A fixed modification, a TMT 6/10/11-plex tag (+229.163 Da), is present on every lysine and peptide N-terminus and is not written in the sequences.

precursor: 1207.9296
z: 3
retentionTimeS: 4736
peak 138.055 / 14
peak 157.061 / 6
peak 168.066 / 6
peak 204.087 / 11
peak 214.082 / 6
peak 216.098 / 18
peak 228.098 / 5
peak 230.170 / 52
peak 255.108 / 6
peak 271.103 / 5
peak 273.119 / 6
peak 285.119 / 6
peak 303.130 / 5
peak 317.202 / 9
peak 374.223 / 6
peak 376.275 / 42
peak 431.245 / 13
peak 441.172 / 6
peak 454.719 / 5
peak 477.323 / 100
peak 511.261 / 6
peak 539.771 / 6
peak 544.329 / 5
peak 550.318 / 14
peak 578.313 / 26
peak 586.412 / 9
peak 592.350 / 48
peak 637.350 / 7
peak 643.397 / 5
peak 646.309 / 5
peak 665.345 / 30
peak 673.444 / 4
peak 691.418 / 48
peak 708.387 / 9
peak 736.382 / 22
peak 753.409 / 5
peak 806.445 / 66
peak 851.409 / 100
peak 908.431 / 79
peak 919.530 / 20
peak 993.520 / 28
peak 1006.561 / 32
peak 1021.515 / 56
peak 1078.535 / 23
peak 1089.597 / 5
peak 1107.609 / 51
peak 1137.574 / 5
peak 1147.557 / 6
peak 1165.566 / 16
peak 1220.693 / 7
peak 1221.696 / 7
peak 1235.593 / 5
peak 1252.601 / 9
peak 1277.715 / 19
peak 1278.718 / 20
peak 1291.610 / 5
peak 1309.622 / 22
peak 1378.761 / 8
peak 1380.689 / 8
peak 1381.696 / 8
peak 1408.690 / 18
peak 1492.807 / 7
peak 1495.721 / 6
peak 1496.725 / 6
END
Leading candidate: SGGFSADGIGSSGVSSSSGASSANTGITSIDVDTK [0.99]
Chemical formula: C143[13C]8H247N39[15N]2O61 | Calculated monoisotopic mass: 3620.7695 Da | Mass error: -0.7 ppm | Matched intensity: 90% | Bond coverage: 27 of 34 | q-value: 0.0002 | Precursor neutral mass: 3620.767 Da | Residues the ladder does not order: S16-A23
Annotated peaks:
- 376.275: y1
- 477.323: y2
- 592.350: y3
- 691.418: y4
- 806.445: y5
- 919.530: y6
- 1006.561: y7
- 1107.609: y8
- 1220.693: y9
- 1277.715: y10
- 1378.761: y11
- 1492.807: y12
- 317.202: b1
- 374.223: b2
- 431.245: b3
- 578.313: b4
- 665.345: b5
- 736.382: b6
- 851.409: b7
- 908.431: b8
- 1021.515: b9
- 1078.535: b10
- 1165.566: b11
- 1252.601: b12
- 1309.622: b13
- 1408.690: b14
- 1495.721: b15
- 1089.597: y8-H2O
- 1147.557: b11-H2O
- 1291.610: b13-H2O
- 550.318: a4
- 637.350: a5
- 708.387: a6
- 993.520: a9
- 1137.574: a11
- 1380.689: a14
- 216.098: int. NT
- 255.108: int. SAN-H2O
- 273.119: int. SAN
- 303.130: int. SSGA
- 230.170: whole tag
- 1221.696: y9+i
- 1278.718: y10+i
- 1381.696: a14+i
- 1496.725: b15+i

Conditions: Species of origin: Drosophila melanogaster. The sample: run type: fraction series; strain: w1118; material: thorax (skeletal muscle), male; mixed conditions: age 1 week and 8 weeks; fraction: 12. Digest: trypsin. Fragmentation: HCD; instrument: Orbitrap Fusion.